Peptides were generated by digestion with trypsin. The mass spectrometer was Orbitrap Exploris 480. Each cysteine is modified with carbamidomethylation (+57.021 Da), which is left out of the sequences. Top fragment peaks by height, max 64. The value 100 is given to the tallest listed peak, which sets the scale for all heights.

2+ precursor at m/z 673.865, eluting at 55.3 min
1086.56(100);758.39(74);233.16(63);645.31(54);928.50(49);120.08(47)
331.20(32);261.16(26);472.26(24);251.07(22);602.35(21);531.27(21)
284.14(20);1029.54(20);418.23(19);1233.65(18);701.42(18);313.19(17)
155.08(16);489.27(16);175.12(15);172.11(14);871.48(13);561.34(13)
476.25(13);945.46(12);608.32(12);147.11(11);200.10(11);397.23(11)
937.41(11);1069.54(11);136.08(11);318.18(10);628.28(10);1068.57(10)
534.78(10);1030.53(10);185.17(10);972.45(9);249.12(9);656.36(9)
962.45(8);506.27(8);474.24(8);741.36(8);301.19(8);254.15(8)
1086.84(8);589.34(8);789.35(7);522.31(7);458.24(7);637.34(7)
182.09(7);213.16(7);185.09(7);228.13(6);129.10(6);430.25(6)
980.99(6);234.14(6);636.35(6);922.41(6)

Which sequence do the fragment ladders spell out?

The uncharged mass of the precursor at m/z 673.865 (2+) is 1345.715 Da.

y ladder (C-terminus first), start = water + proton (19.018):
y1 175.12: +156.10 = R
y ion 474.24: +299.12 = residues not identified by this step
y ion 531.27: +57.03 = G
y ion 645.31: +114.04 = N
y ion 758.39: +113.08 = L/I
y ion 871.48: +113.09 = L/I
y ion 928.50: +57.02 = G
y ion 1029.54: +101.04 = T
y ion 1086.56: +57.02 = G
y ion 1233.65: +147.09 = F
Step from the last y ion to MH+: 113.07 = L/I

The b ladder begins at 1.007 (a proton) and is read from the N-terminus:
b2 261.16: +260.15 = perhaps F + L/I (order unknown)
b3 318.18: +57.02 = G
b5 476.25: +158.07 = perhaps A + S, or G + T (order unknown)
b6 589.34: +113.09 = L/I

Combined: LFGTGLLNG{299.12}R. These steps give only the mass of each gap. L = Leu or Ile.

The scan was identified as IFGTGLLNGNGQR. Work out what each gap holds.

299.12: NGQ, 299.123 by calculation
Total: 1345.710 Da calculated, 1345.715 Da from the precursor.

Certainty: 99%
Ions assigned:
y1+: 175.12
y4+: 474.24
y5+: 531.27
y6+: 645.31
y7+: 758.39
y8+: 871.48
y9+: 928.50
y10+: 1029.54
y11+: 1086.56
y12+: 1233.65
b2+: 261.16
b3+: 318.18
b5+: 476.25
b6+: 589.34
y6-NH3+: 628.28
y7-NH3+: 741.36
y10-H2O++: 506.27
y11-H2O+: 1068.57
y11-NH3+: 1069.54
y11-H2O++: 534.78
y12-H2O++: 608.32
b5-H2O+: 458.24
a2+: 233.16
a6+: 561.34
int. LN: 228.13
F immonium: 120.08